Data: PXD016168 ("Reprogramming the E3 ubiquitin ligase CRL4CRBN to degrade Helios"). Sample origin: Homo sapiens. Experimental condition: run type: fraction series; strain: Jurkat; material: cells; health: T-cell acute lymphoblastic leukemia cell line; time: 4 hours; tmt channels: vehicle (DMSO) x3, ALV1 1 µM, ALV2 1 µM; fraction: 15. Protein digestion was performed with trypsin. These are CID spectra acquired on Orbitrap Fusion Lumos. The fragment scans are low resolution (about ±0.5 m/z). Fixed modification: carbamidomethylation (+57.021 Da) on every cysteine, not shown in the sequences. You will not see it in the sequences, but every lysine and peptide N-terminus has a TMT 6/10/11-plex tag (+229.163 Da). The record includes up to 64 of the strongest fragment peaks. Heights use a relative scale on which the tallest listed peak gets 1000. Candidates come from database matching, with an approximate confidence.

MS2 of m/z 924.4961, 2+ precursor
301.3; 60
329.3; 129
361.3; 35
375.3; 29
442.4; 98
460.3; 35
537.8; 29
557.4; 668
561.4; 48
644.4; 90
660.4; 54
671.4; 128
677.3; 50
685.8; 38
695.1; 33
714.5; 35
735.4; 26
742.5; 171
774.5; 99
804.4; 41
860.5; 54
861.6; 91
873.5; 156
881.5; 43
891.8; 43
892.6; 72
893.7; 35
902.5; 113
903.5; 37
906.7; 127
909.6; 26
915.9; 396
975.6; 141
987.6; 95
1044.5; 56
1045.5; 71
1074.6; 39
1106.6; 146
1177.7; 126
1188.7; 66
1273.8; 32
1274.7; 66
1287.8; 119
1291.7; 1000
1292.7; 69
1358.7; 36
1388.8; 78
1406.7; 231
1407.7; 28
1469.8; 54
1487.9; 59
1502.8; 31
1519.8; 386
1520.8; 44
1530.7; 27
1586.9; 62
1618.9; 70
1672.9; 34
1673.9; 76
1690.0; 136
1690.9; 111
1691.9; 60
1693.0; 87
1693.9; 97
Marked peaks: a(1) at 301.3, b(1) at 329.3, y(3) at 361.3, b(2) at 442.4, y(4) at 460.3, b(3) at 557.4, y(5) at 561.4, y(6) at 660.4, b(4) at 671.4, a(5) at 714.5, b(5) at 742.5, y(7) at 774.5, y(8) at 861.6, b(6) at 873.5, prec-H2O^2+ at 915.9, y(9) at 975.6, b(7) at 987.6, b(8) at 1074.6, y(10) at 1106.6, y(11) at 1177.7, b(9) at 1188.7, y(12)-H2O at 1273.8, y(12)-NH3 at 1274.7, b(10) at 1287.8, y(12) at 1291.7, y(12) isotope at 1292.7, y(13) at 1406.7, y(13) isotope at 1407.7, b(12)-H2O at 1469.8, b(12) at 1487.9, y(14)-NH3 at 1502.8, y(14) at 1519.8, y(14) isotope at 1520.8, b(13) at 1586.9, b(14) at 1673.9
Call: VLDNAMNSNVTVVSR (99%)
Molecular formula: C74[13C]4H135N22[15N]O26S
Theoretical neutral mass: 1846.9774 Da
Cleavages seen: 14 of 14
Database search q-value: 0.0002
Source protein: Histone-lysine N-methyltransferase 2C (KMT2C, Q8NEZ4)
Species: Homo sapiens
Measured neutral mass: 1846.978 Da